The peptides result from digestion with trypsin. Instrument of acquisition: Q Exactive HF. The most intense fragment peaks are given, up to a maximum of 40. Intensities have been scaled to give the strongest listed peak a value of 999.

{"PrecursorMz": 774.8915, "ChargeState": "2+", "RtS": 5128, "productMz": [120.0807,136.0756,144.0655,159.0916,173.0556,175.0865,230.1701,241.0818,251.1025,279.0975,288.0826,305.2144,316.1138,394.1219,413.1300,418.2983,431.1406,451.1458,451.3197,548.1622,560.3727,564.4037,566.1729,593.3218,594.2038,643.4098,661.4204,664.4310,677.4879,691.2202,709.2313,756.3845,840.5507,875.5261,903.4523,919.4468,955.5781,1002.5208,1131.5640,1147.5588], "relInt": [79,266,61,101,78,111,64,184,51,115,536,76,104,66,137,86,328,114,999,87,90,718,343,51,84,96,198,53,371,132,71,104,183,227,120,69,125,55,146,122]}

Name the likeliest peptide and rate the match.
* [Acetyl]-TDGDYDYLIK[TMTpro] (confident)

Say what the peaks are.
y1 (451.3197); y2 (564.4037); y3 (677.4879); y4 (840.5507); y5 (955.5781); b1 (144.0655); b3 (316.1138); b4 (431.1406); b5 (594.2038); b6 (709.2313); b2-H2O (241.0818); b4-H2O (413.1300); b6-H2O (691.2202); internal-DG (173.0556); internal-DY-CO (251.1025); internal-DY (279.0975); internal-DGD (288.0826); internal-DYD (394.1219); internal-DGDY (451.1458); imm(Y) (136.0756); tag ion (305.2144)

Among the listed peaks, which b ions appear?
b1, b3, b4, b5 and b6.

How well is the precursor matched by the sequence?
Since the calculated m/z is 774.8913, the error works out to +0.3 ppm.

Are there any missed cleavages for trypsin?
There are none.

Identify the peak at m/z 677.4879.
The m/z 677.4879 peak is y3, meaning the last 3 residues (LIK), charge 1+.